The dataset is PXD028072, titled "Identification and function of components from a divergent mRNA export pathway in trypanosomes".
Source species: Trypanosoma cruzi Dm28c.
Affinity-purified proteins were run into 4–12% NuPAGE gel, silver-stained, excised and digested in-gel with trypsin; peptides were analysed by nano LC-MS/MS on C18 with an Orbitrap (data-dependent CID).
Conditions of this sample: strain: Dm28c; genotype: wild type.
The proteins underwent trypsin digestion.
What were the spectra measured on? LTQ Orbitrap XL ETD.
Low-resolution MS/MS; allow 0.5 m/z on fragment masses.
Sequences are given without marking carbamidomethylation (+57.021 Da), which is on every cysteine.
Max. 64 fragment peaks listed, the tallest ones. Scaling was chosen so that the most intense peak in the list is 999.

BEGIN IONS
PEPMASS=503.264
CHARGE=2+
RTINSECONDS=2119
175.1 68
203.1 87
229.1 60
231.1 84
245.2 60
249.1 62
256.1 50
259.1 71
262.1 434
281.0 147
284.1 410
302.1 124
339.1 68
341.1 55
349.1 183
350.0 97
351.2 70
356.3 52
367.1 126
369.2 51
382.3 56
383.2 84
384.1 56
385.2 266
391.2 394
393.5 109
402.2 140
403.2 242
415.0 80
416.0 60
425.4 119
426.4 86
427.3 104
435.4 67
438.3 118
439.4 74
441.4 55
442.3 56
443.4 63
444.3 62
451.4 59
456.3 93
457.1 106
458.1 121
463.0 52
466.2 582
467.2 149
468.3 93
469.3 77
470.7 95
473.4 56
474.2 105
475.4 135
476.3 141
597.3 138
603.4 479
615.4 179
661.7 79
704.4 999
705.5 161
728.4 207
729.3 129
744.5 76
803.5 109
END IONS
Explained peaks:
262.1: y2
391.2: y3
603.4: y5
704.4: y6
803.5: y7
402.2: y7^2
203.1: b2
302.1: b3
403.2: b4
615.4: b6
744.5: b7
245.2: y2-17
284.1: b3-18
385.2: b4-18
597.3: b6-18
474.2: a5
705.5: y6+i
Sequence: DSVTVLESR
ID confidence: 99%
Mods: none | Chemical formula: C41H72N12O17 | Monoisotopic mass: 1004.5138 Da | Share of listed intensity explained: 49% | Cleavages seen: 5 of 8 | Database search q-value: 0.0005 | Measured neutral mass: 1004.513 Da | Order not fixed by the main ion series: D1-S2, V5-L6, S8-R9